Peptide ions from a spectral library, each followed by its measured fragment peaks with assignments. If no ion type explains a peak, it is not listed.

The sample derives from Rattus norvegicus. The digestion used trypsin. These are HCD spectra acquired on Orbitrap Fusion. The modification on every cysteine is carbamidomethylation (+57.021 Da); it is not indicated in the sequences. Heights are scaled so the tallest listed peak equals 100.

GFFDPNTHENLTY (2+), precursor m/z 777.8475
1) 120.08|100 (F immonium)
2) 136.08|22 (Y immonium)
3) 177.10|66 (a2)
4) 182.08|26 (y1)
5) 205.10|36 (b2)
6) 244.09|5 (int EN)
7) 263.10|13 (int FD)
8) 283.13|40 (y2)
9) 352.17|9 (b3)
10) 467.19|7 (b4)
11) 544.75|5 (y9++)
12) 579.25|9 (int PNTHE)
13) 580.25|6 (b10++)
14) 693.30|13 (int PNTHEN)
15) 1045.45|5 (b9)
16) 1070.49|8 (y9-H2O)
17) 1088.50|33 (y9)
18) 1159.49|20 (b10)
19) 1203.52|13 (y10)
20) 1244.58|7 (a11)
21) 1272.57|21 (b11)
22) 1350.59|5 (y11)
Confidence: 99%

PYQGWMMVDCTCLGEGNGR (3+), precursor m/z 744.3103
1) 133.04|17 (C(cam) immonium)
2) 136.08|9 (Y immonium)
3) 159.09|6 (W immonium)
4) 233.13|10 (a2)
5) 261.12|8 (b2)
6) 263.09|7 (int MM)
7) 389.18|13 (b3)
8) 403.20|28 (y4)
9) 446.21|6 (b4)
10) 532.25|16 (y5)
11) 572.25|8 (y6-NH3)
12) 589.27|100 (y6)
13) 604.29|9 (a5)
14) 632.28|22 (b5)
15) 702.35|42 (y7)
16) 763.32|34 (b6)
17) 862.38|35 (y8)
18) 894.36|21 (b7)
19) 963.43|15 (y9)
20) 993.44|19 (b8)
21) 1108.45|13 (b9)
22) 1123.45|5 (y10)
23) 1238.50|24 (y11)
24) 1337.56|7 (y12)
Confidence: 99%